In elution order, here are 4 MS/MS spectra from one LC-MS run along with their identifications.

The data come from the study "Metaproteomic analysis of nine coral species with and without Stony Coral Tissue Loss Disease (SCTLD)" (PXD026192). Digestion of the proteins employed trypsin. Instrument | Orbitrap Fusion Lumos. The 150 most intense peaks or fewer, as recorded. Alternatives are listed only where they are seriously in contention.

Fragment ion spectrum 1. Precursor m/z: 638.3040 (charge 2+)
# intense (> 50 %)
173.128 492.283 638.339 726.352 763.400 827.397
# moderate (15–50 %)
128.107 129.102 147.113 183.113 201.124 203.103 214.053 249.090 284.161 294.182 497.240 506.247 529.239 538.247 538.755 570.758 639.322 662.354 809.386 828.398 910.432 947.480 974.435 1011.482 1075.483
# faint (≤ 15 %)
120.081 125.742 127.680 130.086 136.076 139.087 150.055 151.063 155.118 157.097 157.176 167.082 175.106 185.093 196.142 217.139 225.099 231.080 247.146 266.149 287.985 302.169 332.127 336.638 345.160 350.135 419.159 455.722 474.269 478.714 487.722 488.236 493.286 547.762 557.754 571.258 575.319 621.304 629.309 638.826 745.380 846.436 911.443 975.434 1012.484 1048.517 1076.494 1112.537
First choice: VTTM(+15.99)TSM(+15.99)PTFK
Posterior probability: 0.99
PTMs: oxidation on M4 and oxidation on M7
Molecular formula: C54H90N12O19S2
Error: +3.7 ppm
Matched intensity: 68%
Backbone bonds with an ion: 7 of 10
Observed mass: 1274.593 Da
Stretches of unproven order: V1-T2, S6-M7, P8-T9
Peaks accounted for: 147.113 = y(1), 294.182 = y(2), 492.283 = y(4), 726.352 = y(6), 827.397 = y(7), 974.435 = y(8), 487.722 = y(8) 2+, 1075.483 = y(9), 538.247 = y(9) 2+, 201.124 = b(2), 302.169 = b(3), 129.102 = y(1)-H2O, 130.086 = y(1)-NH3, 474.269 = y(4)-H2O, 575.319 = y(5)-CH4SO, 621.304 = y(5)-H2O, 662.354 = y(6)-CH4SO, 763.400 = y(7)-CH4SO, 809.386 = y(7)-H2O, 910.432 = y(8)-CH4SO, 455.722 = y(8)-CH4SO 2+, 478.714 = y(8)-H2O 2+, 1011.482 = y(9)-CH4SO, 506.247 = y(9)-CH4SO 2+, 529.239 = y(9)-H2O 2+, 1112.537 = y(10)-CH4SO, 183.113 = b(2)-H2O, 284.161 = b(3)-H2O, 173.128 = a(2), 175.106 = TT-CO internal, 185.093 = TT-H2O internal, 203.103 = TT internal, 231.080 = TM(+15.99)-H2O internal, 249.090 = TM(+15.99) internal, 332.127 = SM(+15.99)P internal, 120.081 = immonium F, 493.286 = y(4) iso1, 828.398 = y(7) iso1, 911.443 = y(8)-CH4SO iso1, 975.434 = y(8) iso1, 1012.484 = y(9)-CH4SO iso1, 1076.494 = y(9) iso1

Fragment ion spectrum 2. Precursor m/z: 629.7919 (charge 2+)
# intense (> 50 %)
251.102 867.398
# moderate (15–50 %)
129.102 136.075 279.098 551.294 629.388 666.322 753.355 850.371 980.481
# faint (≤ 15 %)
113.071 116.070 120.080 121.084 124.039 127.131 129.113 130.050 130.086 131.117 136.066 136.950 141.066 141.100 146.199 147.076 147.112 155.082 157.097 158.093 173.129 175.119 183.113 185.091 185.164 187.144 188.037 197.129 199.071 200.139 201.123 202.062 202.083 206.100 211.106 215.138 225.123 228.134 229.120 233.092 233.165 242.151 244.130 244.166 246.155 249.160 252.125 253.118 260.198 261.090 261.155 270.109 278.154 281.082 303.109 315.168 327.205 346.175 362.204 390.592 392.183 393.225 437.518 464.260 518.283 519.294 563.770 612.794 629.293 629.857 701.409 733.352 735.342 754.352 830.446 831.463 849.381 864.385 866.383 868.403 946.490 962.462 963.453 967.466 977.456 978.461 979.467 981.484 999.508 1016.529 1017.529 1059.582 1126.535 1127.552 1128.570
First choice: DYLNSDSAFAR
Posterior probability: 0.99
PTMs: none
Molecular formula: C54H79N15O20
Error: +5.3 ppm
Matched intensity: 62%
Backbone bonds with an ion: 9 of 10
Observed mass: 1257.569 Da
Stretches of unproven order: D1-Y2
Peaks accounted for: 175.119 = y(1), 246.155 = y(2), 393.225 = y(3), 464.260 = y(4), 551.294 = y(5), 666.322 = y(6), 753.355 = y(7), 867.398 = y(8), 980.481 = y(9), 279.098 = b(2), 392.183 = b(3), 158.093 = y(1)-NH3, 735.342 = y(7)-H2O, 849.381 = y(8)-H2O, 850.371 = y(8)-NH3, 962.462 = y(9)-H2O, 963.453 = y(9)-NH3, 261.090 = b(2)-H2O, 251.102 = a(2), 200.139 = LN-CO internal, 202.083 = NS internal, 228.134 = LN internal, 315.168 = LNS internal, 120.080 = immonium F, 129.113 = immonium R, 136.075 = immonium Y, 121.084 = immonium F iso1, 754.352 = y(7) iso1, 868.403 = y(8) iso1, 981.484 = y(9) iso1

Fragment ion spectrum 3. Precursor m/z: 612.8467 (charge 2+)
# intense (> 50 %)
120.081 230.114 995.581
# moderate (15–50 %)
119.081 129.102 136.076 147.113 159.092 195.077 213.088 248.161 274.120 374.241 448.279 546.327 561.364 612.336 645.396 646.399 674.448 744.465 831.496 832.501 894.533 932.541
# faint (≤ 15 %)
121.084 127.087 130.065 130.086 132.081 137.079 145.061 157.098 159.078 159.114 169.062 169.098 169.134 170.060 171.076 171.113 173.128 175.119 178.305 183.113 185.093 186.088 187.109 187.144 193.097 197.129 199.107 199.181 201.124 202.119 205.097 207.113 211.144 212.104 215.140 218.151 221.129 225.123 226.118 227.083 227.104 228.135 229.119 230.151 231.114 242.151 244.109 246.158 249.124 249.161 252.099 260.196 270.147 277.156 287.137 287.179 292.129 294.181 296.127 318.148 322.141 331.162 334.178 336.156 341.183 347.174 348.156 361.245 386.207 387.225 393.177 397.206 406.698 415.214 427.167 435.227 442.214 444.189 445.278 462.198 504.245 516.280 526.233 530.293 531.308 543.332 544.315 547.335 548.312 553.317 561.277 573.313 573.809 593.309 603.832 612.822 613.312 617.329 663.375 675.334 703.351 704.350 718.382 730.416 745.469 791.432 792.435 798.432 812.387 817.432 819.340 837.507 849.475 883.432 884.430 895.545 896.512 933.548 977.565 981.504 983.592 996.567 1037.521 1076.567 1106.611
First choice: TQTGYLLSLTK
Posterior probability: 0.99
PTMs: none
Molecular formula: C55H93N13O18
Error: +2.2 ppm
Matched intensity: 33%
Backbone bonds with an ion: 9 of 10
Observed mass: 1223.679 Da
Stretches of unproven order: T1-Q2
Peaks accounted for: 147.113 = y(1), 248.161 = y(2), 361.245 = y(3), 448.279 = y(4), 561.364 = y(5), 674.448 = y(6), 837.507 = y(7), 894.533 = y(8), 995.581 = y(9), 230.114 = b(2), 331.162 = b(3), 129.102 = y(1)-H2O, 130.086 = y(1)-NH3, 230.151 = y(2)-H2O, 977.565 = y(9)-H2O, 1106.611 = y(10)-NH3, 553.317 = y(10)-H2O 2+, 212.104 = b(2)-H2O, 213.088 = b(2)-NH3, 202.119 = a(2), 287.137 = QTG internal, 322.141 = TGY internal, 334.178 = GYL internal, 435.227 = TGYL internal, 136.076 = immonium Y, 137.079 = immonium Y iso1, 895.545 = y(8) iso1

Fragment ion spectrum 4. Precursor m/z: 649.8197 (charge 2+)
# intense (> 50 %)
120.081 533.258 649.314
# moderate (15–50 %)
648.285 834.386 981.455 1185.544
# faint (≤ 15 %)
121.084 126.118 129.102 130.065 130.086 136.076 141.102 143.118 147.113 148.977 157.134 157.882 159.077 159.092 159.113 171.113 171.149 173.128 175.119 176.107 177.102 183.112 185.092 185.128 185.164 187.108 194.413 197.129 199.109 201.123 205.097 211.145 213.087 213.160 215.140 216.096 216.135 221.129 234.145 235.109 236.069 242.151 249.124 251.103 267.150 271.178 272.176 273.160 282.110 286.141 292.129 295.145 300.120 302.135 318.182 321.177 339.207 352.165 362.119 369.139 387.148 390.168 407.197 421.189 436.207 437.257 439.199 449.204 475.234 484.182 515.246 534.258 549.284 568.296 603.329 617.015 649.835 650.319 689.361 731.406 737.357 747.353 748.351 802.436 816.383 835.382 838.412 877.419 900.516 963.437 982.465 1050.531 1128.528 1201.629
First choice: IGFFSVDPDSSK
Posterior probability: 0.99
PTMs: none
Molecular formula: C59H87N13O20
Error: +4.5 ppm
Matched intensity: 59%
Backbone bonds with an ion: 10 of 11
Observed mass: 1297.625 Da
Stretches of unproven order: V6-D7
Peaks accounted for: 147.113 = y(1), 234.145 = y(2), 321.177 = y(3), 436.207 = y(4), 533.258 = y(5), 747.353 = y(7), 834.386 = y(8), 981.455 = y(9), 1128.528 = y(10), 1185.544 = y(11), 171.113 = b(2), 318.182 = b(3), 129.102 = y(1)-H2O, 130.086 = y(1)-NH3, 216.135 = y(2)-H2O, 515.246 = y(5)-H2O, 963.437 = y(9)-H2O, 143.118 = a(2), 159.113 = SV-CO internal, 177.102 = GF-CO internal, 185.092 = DP-CO internal, 187.108 = SV internal, 205.097 = GF internal, 213.087 = DP internal, 235.109 = FS internal, 267.150 = FF-CO internal, 282.110 = PDS-H2O internal, 295.145 = FF internal, 300.120 = PDS internal, 302.135 = SVD internal, 352.165 = GFF internal, 439.199 = GFFS internal, 449.204 = FSVD internal, 120.081 = immonium F, 121.084 = immonium F iso1, 534.258 = y(5) iso1, 748.351 = y(7) iso1, 835.382 = y(8) iso1, 982.465 = y(9) iso1